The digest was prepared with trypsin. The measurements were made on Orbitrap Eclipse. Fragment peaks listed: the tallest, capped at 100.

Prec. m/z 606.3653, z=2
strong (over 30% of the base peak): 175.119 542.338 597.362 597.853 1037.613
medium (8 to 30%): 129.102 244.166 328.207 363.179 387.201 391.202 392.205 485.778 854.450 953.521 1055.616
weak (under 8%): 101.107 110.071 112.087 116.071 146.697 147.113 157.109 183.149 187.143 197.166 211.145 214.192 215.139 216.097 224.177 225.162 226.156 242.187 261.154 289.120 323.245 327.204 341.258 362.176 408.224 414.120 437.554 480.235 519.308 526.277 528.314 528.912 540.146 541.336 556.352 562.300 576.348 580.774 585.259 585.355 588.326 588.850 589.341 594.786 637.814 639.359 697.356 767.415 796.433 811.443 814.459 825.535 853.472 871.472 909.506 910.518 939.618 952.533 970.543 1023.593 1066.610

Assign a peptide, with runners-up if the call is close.
KIVSQIRPDR
P(correct): 99%

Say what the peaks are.
175.119 y1, 387.201 y3, 871.472 y7, 970.543 y8, 485.778 y8^2, 242.187 b2, 341.258 b3, 556.352 b5, 825.535 b7, 1037.613 b9, 519.308 b9^2, 157.109 y1-H2O, 526.277 y4-NH3, 639.359 y5-NH3, 767.415 y6-NH3, 853.472 y7-H2O, 854.450 y7-NH3, 952.533 y8-H2O, 953.521 y8-NH3, 1066.610 y9-NH3, 224.177 b2-H2O, 225.162 b2-NH3, 323.245 b3-H2O, 101.107 a1, 214.192 a2, 597.362 precursor-H2O^2, 597.853 precursor-NH3^2, 216.097 internal SQ, 112.087 imm R-NH3

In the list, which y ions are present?
y1, y3, y7 and y8.

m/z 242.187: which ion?
The peak at m/z 242.187 is b2: the first 2 residues (KI), charge 1+.

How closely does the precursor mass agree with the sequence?
A theoretical m/z of 606.3646 puts the error at +1.2 ppm.

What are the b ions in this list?
b2, b3, b5, b7 and b9.